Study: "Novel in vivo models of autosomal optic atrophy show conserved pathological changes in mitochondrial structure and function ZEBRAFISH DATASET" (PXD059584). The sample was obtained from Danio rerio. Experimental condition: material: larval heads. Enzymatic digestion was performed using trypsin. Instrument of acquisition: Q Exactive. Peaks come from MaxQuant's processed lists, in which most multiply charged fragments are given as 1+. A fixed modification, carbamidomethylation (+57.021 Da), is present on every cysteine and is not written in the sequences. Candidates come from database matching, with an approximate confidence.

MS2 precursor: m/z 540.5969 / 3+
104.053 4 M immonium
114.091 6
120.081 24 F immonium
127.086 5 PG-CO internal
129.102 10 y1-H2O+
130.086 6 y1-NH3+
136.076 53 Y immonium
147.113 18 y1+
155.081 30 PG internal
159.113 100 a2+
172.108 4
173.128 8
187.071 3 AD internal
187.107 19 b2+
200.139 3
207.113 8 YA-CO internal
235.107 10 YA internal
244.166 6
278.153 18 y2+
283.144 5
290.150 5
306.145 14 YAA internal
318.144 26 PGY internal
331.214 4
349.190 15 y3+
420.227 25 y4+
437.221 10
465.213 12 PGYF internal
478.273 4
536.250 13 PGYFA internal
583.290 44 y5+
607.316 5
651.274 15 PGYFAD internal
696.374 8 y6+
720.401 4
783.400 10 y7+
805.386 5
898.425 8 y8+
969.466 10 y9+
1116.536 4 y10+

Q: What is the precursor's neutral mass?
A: Subtract 1.00728 from the m/z and multiply the result by 3: 1618.769 Da.

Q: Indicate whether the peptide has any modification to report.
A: No, there is none to report.

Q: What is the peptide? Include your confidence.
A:
#1 SVPGYFADSLYAAMK, 0.99

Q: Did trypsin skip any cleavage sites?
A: Zero.